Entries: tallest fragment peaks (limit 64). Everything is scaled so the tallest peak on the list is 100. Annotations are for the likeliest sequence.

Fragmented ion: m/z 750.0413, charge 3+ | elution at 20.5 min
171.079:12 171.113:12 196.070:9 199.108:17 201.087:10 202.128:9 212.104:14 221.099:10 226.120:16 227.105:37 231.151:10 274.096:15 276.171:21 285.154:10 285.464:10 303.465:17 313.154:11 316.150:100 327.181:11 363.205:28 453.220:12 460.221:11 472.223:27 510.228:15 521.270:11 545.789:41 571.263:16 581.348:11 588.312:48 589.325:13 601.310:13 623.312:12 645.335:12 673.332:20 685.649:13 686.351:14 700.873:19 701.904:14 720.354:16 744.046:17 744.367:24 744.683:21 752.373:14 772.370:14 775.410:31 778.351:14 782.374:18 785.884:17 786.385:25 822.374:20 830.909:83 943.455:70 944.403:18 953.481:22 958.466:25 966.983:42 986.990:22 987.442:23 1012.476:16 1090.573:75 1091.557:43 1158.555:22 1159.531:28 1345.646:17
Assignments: 316.150 y3, 453.220 y4, 227.105 y4^2, 510.228 y5, 623.312 y6, 1090.573 y10, 545.789 y10^2, 782.374 y16^2, 830.909 y17^2, 986.990 y21^2, 276.171 b2, 363.205 b3, 588.312 b6, 943.455 b11, 472.223 b11^2, 1158.555 b13, 966.983 b20^2, 201.087 y2-H2O, 601.310 y11-NH3^2, 1345.646 y13-NH3, 673.332 y13-NH3^2, 822.374 y17-NH3^2, 1012.476 b12-H2O, 571.263 b13-NH3^2, 958.466 b20-NH3^2, 744.046 prec-H2O^3, 744.367 prec-NH3^3, 171.113 int(LG), 212.104 int(PN), 226.120 int(QP), 313.154 int(SQP), 581.348 int(PNQKL), 589.325 b6 isotope
What it could be:
* KFSPGAPGGSGSQPNQKLGHPEA (fairly confident)
Modifications: none
Monoisotopic mass: 2247.1032 Da
Share of listed intensity explained: 65%
Bonds covered: 10 of 22
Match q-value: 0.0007
From protein: Zyxin (ZYX, Q15942)
Protein's organism: Homo sapiens

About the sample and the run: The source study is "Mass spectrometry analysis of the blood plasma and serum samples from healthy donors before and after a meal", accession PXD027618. Derived from Homo sapiens. Healthy donors gave serum before a meal and 3, 5, 7 and 9 h after a meal to follow how microbiota-derived (non-human) peptides in the bloodstream change over time after food intake. Serum peptidomes were searched against a combined human and human-microbiota protein database. Recorded for this sample: material: blood serum; clinical group: healthy; extract: endogenous peptides (below 10 kDa ultrafiltrate, C18 desalted). Protease treatment was omitted before the peptides were measured. Spectrometer: Q Exactive HF.